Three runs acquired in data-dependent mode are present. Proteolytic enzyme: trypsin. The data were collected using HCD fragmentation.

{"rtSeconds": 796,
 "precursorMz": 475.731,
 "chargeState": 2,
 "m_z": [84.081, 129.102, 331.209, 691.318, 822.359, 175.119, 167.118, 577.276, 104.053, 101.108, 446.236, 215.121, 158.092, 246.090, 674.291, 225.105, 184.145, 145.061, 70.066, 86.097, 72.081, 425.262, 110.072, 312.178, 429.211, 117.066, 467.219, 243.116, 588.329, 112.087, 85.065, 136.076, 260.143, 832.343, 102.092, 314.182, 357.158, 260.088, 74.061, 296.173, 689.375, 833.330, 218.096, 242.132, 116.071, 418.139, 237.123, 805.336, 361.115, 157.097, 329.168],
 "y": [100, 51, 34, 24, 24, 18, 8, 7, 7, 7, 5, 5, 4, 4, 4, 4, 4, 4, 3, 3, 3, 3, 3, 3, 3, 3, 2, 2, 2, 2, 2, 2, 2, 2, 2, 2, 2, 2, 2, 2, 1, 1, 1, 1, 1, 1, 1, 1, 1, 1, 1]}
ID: KMNMDGVR, probability 99%
Chemical formula: C37H67N13O12S2 | Calculated mass: 949.4474 Da | Explained intensity: 83% | Bonds covered: 6 of 7
Peaks accounted for: imm V 72.08, imm K-NH3 84.08, a1 101.11, imm M 104.05, imm R-NH3 112.09, int GV-CO 129.10, int GV 157.10, y1-NH3 158.09, y1 175.12, int MN-CO 218.10, b2-H2O 242.13, b2-NH3 243.12, int MN 246.09, b2 260.14, y3-NH3 314.18, y3 331.21, b3-NH3 357.16, int NMD 361.12, int NMDG 418.14, y4-NH3 429.21, y4 446.24, precursor-NH3^2 467.22, y5 577.28, y6-NH3 674.29, y6 691.32, y7-NH3 805.34, y7 822.36